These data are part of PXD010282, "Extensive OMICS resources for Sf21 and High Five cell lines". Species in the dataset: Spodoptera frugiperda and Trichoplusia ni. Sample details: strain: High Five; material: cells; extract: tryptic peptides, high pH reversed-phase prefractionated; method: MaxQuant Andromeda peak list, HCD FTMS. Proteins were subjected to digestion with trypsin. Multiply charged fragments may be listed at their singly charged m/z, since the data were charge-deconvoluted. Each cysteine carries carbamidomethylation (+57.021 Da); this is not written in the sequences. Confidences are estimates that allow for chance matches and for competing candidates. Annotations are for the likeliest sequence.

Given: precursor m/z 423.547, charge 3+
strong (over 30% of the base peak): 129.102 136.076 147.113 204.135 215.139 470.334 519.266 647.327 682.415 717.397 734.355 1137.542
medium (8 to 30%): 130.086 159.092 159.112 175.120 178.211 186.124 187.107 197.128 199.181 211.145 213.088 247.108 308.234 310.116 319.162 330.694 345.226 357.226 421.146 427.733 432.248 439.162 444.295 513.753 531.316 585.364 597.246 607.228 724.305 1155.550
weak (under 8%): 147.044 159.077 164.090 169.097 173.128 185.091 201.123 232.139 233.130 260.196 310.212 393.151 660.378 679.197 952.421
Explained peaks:
y1-H2O: 129.102
y1-NH3: 130.086
y1: 147.113
W immonium: 159.092
y2-H2O: 186.124
y2-NH3: 187.107
y2: 204.135
a2: 215.139
int. GDH: 310.116
y3: 319.162
y7²⁺: 427.733
y4: 432.248
int. EGDH: 439.162
y9²⁺: 513.753
y5: 531.316
y6: 717.397
y10-H2O: 1137.542
y10: 1155.550
Top candidate: LEGDHWVLN[Deamidated]GK - confident, 99%
Modifications: deamidation on N9; Cleavages seen: 9 of 10; Organism: Trichoplusia ni; Precursor neutral mass: 1267.619 Da; Order not shown by the fragments: G3-D4